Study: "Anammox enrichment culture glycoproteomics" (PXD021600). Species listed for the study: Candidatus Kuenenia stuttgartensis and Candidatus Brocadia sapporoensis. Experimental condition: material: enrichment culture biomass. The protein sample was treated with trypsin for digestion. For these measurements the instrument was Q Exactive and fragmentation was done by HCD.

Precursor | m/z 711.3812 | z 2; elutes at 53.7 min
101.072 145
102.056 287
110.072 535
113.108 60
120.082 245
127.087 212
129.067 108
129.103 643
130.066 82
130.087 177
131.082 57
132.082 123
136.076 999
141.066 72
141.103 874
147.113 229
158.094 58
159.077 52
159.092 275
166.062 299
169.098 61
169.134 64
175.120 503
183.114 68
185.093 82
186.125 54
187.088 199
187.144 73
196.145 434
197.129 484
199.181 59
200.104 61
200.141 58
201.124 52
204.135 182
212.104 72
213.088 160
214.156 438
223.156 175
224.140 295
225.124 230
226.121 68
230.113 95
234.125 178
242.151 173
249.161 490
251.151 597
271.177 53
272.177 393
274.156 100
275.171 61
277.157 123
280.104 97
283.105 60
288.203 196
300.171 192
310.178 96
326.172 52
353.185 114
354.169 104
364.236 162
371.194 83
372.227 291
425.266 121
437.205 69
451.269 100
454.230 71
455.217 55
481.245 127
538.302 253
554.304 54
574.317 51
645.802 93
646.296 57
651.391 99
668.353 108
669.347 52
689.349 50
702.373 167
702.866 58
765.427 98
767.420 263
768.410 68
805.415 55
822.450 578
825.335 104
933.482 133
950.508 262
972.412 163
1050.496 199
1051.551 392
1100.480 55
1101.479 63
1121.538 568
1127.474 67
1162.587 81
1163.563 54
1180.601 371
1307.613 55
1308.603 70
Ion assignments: 175.12 y1 | 288.20 y2 | 451.27 y3 | 538.30 y4 | 651.39 y5 | 765.43 y6 | 822.45 y7 | 950.51 y8 | 1051.55 y9 | 1180.60 y10 | 242.15 b2 | 371.19 b3 | 158.09 y1-17 | 271.18 y2-17 | 805.42 y7-17 | 933.48 y8-17 | 1162.59 y10-18 | 1163.56 y10-17 | 224.14 b2-18 | 225.12 b2-17 | 353.19 b3-18 | 354.17 b3-17 | 454.23 b4-18 | 455.22 b4-17 | 101.07 a1 | 214.16 a2 | 702.37 p-18(2+) | 702.87 p-17(2+) | 102.06 immonium E | 136.08 immonium Y
Possible identities:
* QLETQGNLSYLR (prob. 90%)
Molecular formula: C61H100N18O21; Precursor mass error: +11.8 ppm; Intensity explained: 35%; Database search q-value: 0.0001; From protein: Trigger factor (tig, Q1PW16); Location: 400-411; Observed mass: 1420.748 Da; Stretches of unproven order: Q1-L2